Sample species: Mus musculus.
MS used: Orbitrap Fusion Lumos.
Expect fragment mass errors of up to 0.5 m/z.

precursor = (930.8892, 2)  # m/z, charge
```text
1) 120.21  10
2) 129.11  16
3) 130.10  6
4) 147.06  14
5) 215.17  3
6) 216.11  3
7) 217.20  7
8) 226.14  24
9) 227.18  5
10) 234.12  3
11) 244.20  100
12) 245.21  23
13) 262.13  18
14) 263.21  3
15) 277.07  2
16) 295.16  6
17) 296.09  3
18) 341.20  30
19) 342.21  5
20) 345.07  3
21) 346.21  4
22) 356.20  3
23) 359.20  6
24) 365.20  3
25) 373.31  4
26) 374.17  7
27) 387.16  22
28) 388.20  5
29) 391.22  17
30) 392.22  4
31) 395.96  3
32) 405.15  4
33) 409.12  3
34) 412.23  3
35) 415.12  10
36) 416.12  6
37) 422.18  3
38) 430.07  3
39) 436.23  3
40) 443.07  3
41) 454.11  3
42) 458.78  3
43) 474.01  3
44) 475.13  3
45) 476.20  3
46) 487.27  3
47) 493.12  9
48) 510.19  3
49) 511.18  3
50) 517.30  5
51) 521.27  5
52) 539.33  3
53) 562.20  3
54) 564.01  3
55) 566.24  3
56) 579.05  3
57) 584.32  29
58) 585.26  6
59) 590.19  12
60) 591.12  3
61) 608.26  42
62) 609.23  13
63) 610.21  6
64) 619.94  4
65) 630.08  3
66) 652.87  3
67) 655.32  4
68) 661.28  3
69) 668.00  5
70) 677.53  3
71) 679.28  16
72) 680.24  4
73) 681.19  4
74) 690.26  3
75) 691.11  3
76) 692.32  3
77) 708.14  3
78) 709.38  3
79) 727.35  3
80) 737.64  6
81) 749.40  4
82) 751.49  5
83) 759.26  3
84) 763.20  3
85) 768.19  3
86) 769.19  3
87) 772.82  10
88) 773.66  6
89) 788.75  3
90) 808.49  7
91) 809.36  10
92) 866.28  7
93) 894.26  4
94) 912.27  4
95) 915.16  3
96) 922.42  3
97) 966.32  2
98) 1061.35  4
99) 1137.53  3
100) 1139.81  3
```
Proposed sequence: GADPIPGAPHAS[+79.9663]S[+79.9663]PAEAR, 55%
Observed mass: 1859.764 Da
Assigned peaks: y_15(2+) at 809.36; b_2 at 129.11; b_3 at 244.20; b_4 at 341.20; b_7 at 608.26; b_8 at 679.28; b_11(2+) at 493.12; y_6-H2O at 692.32; b_3-H2O at 226.14; b_5-H2O at 436.23; b_7-H2O at 590.19; b_8-H2O at 661.28; b_7-H2O isotope at 591.12; b_7 isotope at 609.23; b_8 isotope at 680.24